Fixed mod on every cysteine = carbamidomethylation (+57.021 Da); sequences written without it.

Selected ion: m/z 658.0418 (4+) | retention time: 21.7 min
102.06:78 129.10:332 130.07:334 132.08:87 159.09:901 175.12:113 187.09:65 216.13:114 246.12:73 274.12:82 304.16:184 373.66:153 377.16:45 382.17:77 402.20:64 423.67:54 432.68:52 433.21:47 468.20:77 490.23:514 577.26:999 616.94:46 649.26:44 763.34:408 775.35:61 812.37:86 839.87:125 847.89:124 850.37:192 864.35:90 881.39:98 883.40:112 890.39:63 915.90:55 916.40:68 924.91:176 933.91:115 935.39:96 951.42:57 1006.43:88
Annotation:
175.12 y1
304.16 y2
433.21 y3
490.23 y4
577.26 y5
763.34 y6
382.17 y6^2
850.37 y7
951.42 y8
812.37 y15^2
847.89 y16^2
883.40 y17^2
216.13 b2
402.20 b4
649.26 b6
864.35 b8
432.68 b8^2
935.39 b9
468.20 b9^2
1006.43 b10
775.35 b16^2
839.87 b17^2
890.39 b18^2
933.91 b19^2
373.66 y6-17^2
423.67 b8-18^2
881.39 b18-18^2
924.91 b19-18^2
246.12 int(SW-28)
274.12 int(SW)
102.06 E immonium
159.09 W immonium
Top candidate: SKADSCSQAAGTKGAEETSWSGEER
Estimated probability: 0.99
Modified residues: only the fixed ones
Error: +0.9 ppm
Share of listed intensity explained: 84%
Taxon: Homo sapiens
Observed mass: 2628.138 Da
Order not shown by the fragments: S1-K2, A3-D4, S5-C6, S7-Q8, G11-E16

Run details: The sample was prepared from Homo sapiens. Sample conditions: strain: K562; material: nuclear fraction; extract: total protein; method: nanoLC-MS/MS Q Exactive Plus, data-dependent. Proteins were cut into peptides with trypsin. Which fragmentation method? HCD.